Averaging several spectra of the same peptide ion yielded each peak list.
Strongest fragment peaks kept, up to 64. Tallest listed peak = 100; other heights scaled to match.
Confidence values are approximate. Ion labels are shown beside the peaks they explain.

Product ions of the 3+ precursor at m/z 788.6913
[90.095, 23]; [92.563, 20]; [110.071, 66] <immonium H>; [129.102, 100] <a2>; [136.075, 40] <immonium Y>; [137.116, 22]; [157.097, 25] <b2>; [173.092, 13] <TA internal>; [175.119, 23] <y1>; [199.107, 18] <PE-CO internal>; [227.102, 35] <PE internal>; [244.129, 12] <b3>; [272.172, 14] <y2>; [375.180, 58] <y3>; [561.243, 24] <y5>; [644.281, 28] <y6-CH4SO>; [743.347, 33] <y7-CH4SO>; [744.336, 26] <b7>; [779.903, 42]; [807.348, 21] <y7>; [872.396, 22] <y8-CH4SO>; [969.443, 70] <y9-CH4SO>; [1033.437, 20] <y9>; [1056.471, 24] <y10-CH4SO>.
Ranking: {"GVSYHEAKAETASPEVM[+15.9949]ADCPR": 0.90}
Formula: C98H154N28O36S2
Intensity explained: 86%
Bonds covered: 9 of 21
Protein match: Quinoprotein glucose dehydrogenase (gcd, P15877)
Protein positions: 267-288

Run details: Species sampled: Escherichia coli. Frag. method: HCD.